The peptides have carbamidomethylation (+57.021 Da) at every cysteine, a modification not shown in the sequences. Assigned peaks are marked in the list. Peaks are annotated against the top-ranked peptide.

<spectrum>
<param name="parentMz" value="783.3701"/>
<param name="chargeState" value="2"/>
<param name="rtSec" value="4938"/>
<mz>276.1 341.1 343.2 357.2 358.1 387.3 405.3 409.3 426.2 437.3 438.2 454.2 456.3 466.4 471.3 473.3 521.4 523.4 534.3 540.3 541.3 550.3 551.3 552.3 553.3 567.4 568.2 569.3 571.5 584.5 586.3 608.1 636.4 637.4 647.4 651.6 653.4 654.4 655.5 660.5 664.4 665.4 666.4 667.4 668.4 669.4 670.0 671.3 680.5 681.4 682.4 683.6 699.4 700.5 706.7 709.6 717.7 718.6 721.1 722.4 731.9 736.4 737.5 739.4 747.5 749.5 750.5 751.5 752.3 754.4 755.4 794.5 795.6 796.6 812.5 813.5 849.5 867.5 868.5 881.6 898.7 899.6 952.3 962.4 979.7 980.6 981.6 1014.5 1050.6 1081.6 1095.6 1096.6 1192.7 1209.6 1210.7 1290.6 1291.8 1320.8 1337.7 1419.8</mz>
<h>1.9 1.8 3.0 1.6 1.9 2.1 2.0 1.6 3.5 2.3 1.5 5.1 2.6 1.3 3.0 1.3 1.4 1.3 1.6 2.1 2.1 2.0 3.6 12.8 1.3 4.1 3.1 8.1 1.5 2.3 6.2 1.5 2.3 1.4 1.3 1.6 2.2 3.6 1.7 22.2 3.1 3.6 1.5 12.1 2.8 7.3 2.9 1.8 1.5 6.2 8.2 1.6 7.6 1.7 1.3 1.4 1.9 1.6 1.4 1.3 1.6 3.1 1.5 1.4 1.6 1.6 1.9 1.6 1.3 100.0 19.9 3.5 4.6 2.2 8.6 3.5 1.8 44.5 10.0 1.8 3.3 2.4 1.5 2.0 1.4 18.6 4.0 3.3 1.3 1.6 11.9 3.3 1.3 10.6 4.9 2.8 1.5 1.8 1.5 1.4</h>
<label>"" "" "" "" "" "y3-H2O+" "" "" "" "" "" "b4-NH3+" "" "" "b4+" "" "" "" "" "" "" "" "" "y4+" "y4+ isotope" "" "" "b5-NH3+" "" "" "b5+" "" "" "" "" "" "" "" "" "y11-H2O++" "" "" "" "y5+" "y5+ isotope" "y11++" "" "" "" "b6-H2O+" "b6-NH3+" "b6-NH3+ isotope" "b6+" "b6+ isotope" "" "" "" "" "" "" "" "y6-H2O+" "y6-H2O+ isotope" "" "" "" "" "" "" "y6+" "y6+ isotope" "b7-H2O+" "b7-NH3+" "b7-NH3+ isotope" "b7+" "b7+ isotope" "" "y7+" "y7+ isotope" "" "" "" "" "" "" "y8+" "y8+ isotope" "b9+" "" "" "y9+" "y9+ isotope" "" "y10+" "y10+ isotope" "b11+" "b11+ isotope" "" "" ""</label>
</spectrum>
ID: LDQNDLISDFEEK
Conf.: near certain
Could also be: n/a
Theoretical neutral mass: 1564.7257 Da
Share of listed intensity explained: 75%
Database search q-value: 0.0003
Precursor neutral mass: 1564.726 Da

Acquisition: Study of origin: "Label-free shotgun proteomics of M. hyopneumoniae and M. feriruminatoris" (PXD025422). The study covers Mesomycoplasma hyopneumoniae 232 and Mycoplasma feriruminatoris. Cleavage enzyme: trypsin. Run on LTQ Orbitrap Velos, fragmented with CID. Fragment m/z values are accurate only to about 0.5.